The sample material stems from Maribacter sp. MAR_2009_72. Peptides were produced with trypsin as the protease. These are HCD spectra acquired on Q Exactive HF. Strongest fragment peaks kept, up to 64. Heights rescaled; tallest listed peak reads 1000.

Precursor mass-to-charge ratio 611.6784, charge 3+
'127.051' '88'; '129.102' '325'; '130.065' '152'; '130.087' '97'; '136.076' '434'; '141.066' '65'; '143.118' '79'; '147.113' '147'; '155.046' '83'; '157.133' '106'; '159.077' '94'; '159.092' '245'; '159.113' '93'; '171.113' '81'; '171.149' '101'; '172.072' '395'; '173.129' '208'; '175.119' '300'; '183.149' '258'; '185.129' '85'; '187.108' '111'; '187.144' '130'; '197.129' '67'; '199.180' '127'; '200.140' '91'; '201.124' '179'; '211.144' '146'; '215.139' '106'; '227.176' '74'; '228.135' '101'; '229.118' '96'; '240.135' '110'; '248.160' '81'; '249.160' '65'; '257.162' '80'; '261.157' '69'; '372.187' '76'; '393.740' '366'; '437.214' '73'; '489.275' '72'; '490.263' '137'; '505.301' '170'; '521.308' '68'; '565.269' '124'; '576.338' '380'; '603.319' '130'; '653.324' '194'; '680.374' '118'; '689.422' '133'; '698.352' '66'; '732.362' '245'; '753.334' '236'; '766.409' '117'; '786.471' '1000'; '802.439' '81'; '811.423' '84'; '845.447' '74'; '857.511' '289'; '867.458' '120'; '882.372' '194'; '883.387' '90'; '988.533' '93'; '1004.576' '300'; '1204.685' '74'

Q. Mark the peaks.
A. 129.10 [y1-H2O], 130.09 [y1-NH3], 147.11 [y1], 155.05 [b2-NH3], 172.07 [b2], 248.16 [y2], 257.16 [a3], 372.19 [b4], 393.74 [y8++], 505.30 [y5], 576.34 [y6], 689.42 [y7], 698.35 [b8-H2O], 786.47 [y8], 811.42 [b9-H2O], 857.51 [y9], 1004.58 [y10], 1204.69 [y12]

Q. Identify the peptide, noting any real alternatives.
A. GNISSVASIFAPIAGSITK
Conf.: 99%
Not ruled out: none

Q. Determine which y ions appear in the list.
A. y1, y2, y5, y6, y7, y8, y9, y10 and y12.

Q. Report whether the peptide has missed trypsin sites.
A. Missed sites: 0.

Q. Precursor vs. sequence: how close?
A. Referenced to the computed m/z of 611.6754, the error is +4.9 ppm.

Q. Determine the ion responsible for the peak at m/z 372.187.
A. The ion at m/z 372.187 is b4, corresponding to the first 4 residues (GNIS), charge 1+.